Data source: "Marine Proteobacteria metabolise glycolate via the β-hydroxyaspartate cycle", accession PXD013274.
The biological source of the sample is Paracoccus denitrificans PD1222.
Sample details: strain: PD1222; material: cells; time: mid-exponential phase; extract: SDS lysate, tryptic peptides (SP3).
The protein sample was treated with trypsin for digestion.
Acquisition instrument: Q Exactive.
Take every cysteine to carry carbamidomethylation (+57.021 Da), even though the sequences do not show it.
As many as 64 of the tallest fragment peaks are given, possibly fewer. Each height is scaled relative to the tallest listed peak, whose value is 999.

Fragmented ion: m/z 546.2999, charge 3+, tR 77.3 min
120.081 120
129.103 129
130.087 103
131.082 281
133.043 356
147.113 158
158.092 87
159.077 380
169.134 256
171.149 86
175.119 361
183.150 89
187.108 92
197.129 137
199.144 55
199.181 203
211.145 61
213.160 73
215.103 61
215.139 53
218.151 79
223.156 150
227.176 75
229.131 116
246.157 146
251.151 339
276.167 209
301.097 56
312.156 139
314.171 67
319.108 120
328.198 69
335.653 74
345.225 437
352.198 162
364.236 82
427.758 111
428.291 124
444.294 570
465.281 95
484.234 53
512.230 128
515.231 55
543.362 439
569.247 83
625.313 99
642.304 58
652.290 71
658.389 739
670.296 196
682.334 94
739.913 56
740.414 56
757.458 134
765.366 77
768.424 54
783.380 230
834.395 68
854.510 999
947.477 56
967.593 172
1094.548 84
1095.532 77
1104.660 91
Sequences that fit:
1. TGCTIHLPVDVVVAR	almost certain, 99%
Monoisotopic mass: 1635.8767 Da
Intensity explained: 82%
Cleavages seen: 13 of 14
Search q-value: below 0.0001
From protein: Phosphoglycerate kinase (pgk, A1B3B8)
Location: 257-271
Species: Paracoccus denitrificans
Residues the ladder does not order: T4-I5
Labelled peaks:
ion	m/z
a2	131.082
imm(C(cam))	133.043
y1-NH3	158.092
b2	159.077
int(PV-CO)	169.134
int(VV-CO)	171.149
y1	175.119
int(LP-CO)	183.150
int(VD-CO)	187.108
int(PV)	197.129
int(VV)	199.144
int(LP)	211.145
int(VD)	215.103
int(TI)	215.139
int(IH-CO)	223.156
y2-NH3	229.131
y2	246.157
int(IH)	251.151
b3-H2O	301.097
int(PVD)	312.156
int(VDV)	314.171
b3	319.108
y3-NH3	328.198
b6²⁺	335.653
y3	345.225
int(TIH)	352.198
int(IHL)	364.236
y8²⁺	427.758
y4	444.294
int(TIHL)	465.281
int(CTIH)	512.230
b5-H2O	515.231
y5	543.362
a6	642.304
b6-H2O	652.290
y6	658.389
b6	670.296
y13²⁺	739.913
y13²⁺ M+1	740.414
y7	757.458
b7-H2O	765.366
y14²⁺	768.424
b7	783.380
y8	854.510
y9	967.593
y10	1104.660